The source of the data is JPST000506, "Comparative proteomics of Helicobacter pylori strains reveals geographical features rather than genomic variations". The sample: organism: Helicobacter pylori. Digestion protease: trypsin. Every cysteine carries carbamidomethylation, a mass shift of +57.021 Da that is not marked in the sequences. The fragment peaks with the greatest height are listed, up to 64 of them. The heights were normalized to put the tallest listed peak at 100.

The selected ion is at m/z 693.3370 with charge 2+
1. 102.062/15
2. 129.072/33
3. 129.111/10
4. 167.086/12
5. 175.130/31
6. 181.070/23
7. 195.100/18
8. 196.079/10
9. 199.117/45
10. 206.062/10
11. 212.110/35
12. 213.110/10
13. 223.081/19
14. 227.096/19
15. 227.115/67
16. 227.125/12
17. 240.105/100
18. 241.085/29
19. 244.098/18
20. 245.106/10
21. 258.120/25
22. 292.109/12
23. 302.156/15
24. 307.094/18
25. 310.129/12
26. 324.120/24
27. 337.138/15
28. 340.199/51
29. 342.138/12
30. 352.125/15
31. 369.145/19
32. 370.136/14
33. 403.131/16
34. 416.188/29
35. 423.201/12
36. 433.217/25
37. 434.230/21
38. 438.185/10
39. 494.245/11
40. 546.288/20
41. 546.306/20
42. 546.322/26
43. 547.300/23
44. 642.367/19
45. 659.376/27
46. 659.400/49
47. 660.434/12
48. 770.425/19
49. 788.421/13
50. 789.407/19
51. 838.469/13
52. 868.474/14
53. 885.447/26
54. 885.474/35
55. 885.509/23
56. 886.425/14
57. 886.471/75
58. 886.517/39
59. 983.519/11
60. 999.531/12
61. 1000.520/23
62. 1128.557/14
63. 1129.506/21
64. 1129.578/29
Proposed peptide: EQENPEILNGSR (prob. 99%)
Mods: none
Formula: C56H92N18O23
Precursor mass error: +0.8 ppm
Matched intensity: 20%
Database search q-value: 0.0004
Precursor neutral mass: 1384.659 Da
What each peak is: imm R 129.111, b(2)-NH3 241.085, b(3)-H2O 369.145, y(4)-NH3 416.188, y(4) 433.217, y(8)-H2O++ 434.230, y(5) 546.306, y(6)-NH3 642.367, y(6) 659.376, y(7)-H2O 770.425, y(7) 788.421, y(8) 885.474, y(9) 999.531, y(10) 1128.557